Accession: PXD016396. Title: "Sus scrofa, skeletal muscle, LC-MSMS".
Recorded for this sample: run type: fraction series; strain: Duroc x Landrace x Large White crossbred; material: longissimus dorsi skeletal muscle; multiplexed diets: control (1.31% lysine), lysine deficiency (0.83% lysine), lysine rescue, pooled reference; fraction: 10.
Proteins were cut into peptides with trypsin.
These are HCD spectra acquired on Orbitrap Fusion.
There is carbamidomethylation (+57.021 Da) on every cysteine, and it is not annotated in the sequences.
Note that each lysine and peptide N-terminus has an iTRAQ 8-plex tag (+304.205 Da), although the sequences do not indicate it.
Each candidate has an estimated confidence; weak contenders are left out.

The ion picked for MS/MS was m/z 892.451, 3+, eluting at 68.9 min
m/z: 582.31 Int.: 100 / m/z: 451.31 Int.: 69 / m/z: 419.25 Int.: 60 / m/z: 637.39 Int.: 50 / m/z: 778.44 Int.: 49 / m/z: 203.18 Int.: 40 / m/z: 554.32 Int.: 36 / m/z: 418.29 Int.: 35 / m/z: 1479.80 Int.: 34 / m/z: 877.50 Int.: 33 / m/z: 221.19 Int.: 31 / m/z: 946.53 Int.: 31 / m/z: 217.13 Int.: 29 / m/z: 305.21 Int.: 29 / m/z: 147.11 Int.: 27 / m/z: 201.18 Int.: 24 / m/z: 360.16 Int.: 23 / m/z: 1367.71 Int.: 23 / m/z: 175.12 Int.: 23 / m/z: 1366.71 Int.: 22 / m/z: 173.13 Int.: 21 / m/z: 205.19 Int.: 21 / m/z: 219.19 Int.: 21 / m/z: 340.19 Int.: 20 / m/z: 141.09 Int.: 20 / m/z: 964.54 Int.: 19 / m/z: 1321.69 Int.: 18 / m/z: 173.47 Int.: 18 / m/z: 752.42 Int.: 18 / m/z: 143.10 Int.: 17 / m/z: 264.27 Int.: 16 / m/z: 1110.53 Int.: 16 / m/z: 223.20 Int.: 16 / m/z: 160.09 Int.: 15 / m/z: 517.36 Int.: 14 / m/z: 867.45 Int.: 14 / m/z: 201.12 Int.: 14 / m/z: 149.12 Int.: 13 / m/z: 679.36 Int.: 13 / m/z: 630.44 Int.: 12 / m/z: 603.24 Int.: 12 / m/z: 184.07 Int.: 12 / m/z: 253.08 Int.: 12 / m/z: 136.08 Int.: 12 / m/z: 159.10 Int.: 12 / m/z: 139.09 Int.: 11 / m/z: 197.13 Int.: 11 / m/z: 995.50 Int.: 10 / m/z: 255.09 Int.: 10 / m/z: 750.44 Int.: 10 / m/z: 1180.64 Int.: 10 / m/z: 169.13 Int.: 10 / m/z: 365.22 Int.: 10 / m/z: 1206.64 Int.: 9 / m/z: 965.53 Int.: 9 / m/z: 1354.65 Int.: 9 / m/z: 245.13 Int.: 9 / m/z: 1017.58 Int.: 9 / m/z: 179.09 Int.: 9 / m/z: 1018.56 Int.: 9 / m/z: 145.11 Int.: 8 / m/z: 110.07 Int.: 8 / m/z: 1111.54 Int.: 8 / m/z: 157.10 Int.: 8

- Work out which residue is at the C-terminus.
  That is lysine (K).

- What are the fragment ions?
  y1 = 451.31; y2 = 637.39; y3 = 752.42; y4 = 867.45; y5 = 995.50; y6 = 1110.53; y8 = 1354.65; b1 = 419.25; b2 = 582.31; b3 = 679.36; b4 = 778.44; b5 = 877.50; b6 = 964.54; b8 = 1206.64; b9 = 1321.69; b6-H2O = 946.53; a2 = 554.32; a4 = 750.44; int. PV-CO = 169.13; int. PV = 197.13; int. PF-CO = 217.13; int. PF = 245.13; int. DPF = 360.16; int. PFDQD = 603.24; immonium Y = 136.08

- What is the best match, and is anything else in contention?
  NYPVVSIEDPFDQDDWK
Probability correct: 99%

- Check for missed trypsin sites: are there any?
  Missed sites: 0.

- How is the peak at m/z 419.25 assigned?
  The ion at m/z 419.25 is b1, corresponding to the first residue (N), charge 1+.